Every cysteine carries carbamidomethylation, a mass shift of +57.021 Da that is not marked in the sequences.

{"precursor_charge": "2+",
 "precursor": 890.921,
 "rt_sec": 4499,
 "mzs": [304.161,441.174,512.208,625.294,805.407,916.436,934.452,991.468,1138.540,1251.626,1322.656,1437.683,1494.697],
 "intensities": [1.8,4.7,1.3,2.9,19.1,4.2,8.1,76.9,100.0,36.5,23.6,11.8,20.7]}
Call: ASGAGDALFGEGTTLEER
Chance of being right: 99%
Theoretical neutral mass: 1779.8275 Da | Bonds covered: 9 of 17 | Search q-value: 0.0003 | Measured neutral mass: 1779.827 Da | Residues whose order the peaks leave open: A1-A4, G12-E16, E17-R18
Fragment matches: 304.16 y2, 441.17 b6-H2O, 512.21 b7-H2O, 625.29 b8-H2O, 805.41 y7, 916.44 y8-H2O, 934.45 y8, 991.47 y9, 1138.54 y10, 1251.63 y11, 1322.66 y12, 1437.68 y13, 1494.70 y14

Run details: Derived from Homo sapiens. Conditions of this sample: clinical group: ovarian cancer metastasis; extract: ECM enrichment, urea solubilization, trypsin digest. Cleavage enzyme: trypsin. Mass spectrometer used: Q Exactive.